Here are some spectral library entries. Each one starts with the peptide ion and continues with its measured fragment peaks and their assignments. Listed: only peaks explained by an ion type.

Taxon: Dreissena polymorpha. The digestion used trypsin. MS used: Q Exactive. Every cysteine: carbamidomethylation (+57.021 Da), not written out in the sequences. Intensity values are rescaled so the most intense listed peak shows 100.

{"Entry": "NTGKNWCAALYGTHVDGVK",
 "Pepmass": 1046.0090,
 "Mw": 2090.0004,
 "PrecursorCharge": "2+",
 "peakList": {"147.112": [32, "y1"],"186.124": [85, "GK internal"],"188.103": [13, "a2"],"216.098": [71, "b2"],"269.161": [13, "TGK-18 internal"],"287.171": [14, "TGK internal"],"301.130": [14, "NW internal"],"303.202": [63, "y3"],"383.204": [10, "b4-18"],"384.188": [12, "b4-17"],"400.224": [11, "y4-18"],"401.212": [32, "b4"],"418.228": [67, "y4"],"497.247": [11, "b5-18"],"498.232": [43, "b5-17"],"515.257": [52, "b5"],"517.297": [36, "y5"],"654.359": [48, "y6"],"701.338": [14, "b6"],"812.431": [96, "y8"],"861.366": [11, "b7"],"975.486": [100, "y9"],"1003.448": [14, "b9"],"1036.990": [12, "prec-18^2"],"1037.496": [34, "prec-17^2"],"1088.571": [71, "y10"],"1159.612": [79, "y11"],"1230.642": [74, "y12"],"1390.684": [83, "y13"],"1576.764": [60, "y14"],"1673.763": [17, "b15"],"1690.788": [63, "y15"]}}
How sure: near certain, 99%

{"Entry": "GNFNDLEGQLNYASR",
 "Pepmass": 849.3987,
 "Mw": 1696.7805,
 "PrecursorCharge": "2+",
 "peakList": {"120.081": [46, "immonium F"],"136.076": [22, "immonium Y"],"158.092": [5, "y1-17"],"172.072": [26, "b2"],"175.119": [36, "y1"],"200.139": [5, "LN-28 internal"],"228.134": [28, "LN internal"],"230.077": [6, "ND internal"],"234.124": [5, "NF-28 internal"],"262.117": [14, "NF internal"],"262.151": [27, "y2"],"299.172": [29, "GQL internal"],"300.157": [6, "LEG internal"],"302.114": [6, "b3-17"],"319.138": [7, "b3"],"333.189": [16, "y3"],"377.143": [14, "FND internal"],"496.253": [17, "y4"],"531.187": [5, "b5-17"],"610.294": [30, "y5"],"723.374": [34, "y6"],"851.432": [15, "y7"],"891.438": [7, "y8-17"],"908.459": [100, "y8"],"1019.491": [6, "y9-18"],"1020.471": [5, "y9-17"],"1037.503": [81, "y9"],"1150.585": [42, "y10"],"1265.609": [28, "y11"],"1379.647": [24, "y12"]}}
How sure: near certain, 99%

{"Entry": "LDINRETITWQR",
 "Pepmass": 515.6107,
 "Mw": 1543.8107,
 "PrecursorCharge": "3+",
 "peakList": {"159.091": [45, "immonium W"],"175.119": [100, "y1"],"201.123": [68, "a2"],"229.117": [31, "b2"],"286.150": [26, "y2-17"],"489.254": [35, "y3"],"590.306": [65, "y4"],"658.858": [93, "y10^2"],"716.372": [87, "y11^2"],"824.428": [17, "b7-18"],"842.438": [21, "b7"]}}
How sure: near certain, 99%

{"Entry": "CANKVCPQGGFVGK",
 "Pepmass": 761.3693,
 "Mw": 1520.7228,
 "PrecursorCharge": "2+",
 "peakList": {"120.080": [34, "immonium F"],"129.102": [90, "y1-18"],"130.087": [25, "y1-17"],"133.044": [20, "a1"],"147.113": [45, "y1"],"186.124": [23, "y2-18"],"204.080": [49, "a2"],"204.134": [97, "y2"],"226.118": [47, "PQ internal"],"232.074": [51, "b2"],"243.146": [28, "NK internal"],"260.109": [9, "VC internal"],"303.203": [35, "y3"],"346.116": [37, "b3"],"450.272": [8, "y4"],"457.191": [20, "b4-17"],"474.220": [27, "b4"],"507.294": [10, "y5"],"536.740": [11, "b10^2"],"555.274": [22, "b5-18"],"556.253": [35, "b5-17"],"564.315": [44, "y6"],"573.275": [45, "b5"],"586.302": [11, "PQGGFV internal"],"675.348": [9, "y7-17"],"716.287": [9, "b6-17"],"733.306": [41, "b6"],"752.870": [9, "prec-17^2"],"789.426": [100, "y8"],"932.433": [6, "y9-17"],"949.452": [92, "y9"],"1048.522": [55, "y10"],"1072.480": [8, "b10"],"1176.639": [20, "y11"],"1219.555": [7, "b11"],"1290.669": [19, "y12"]}}
How sure: near certain, 99%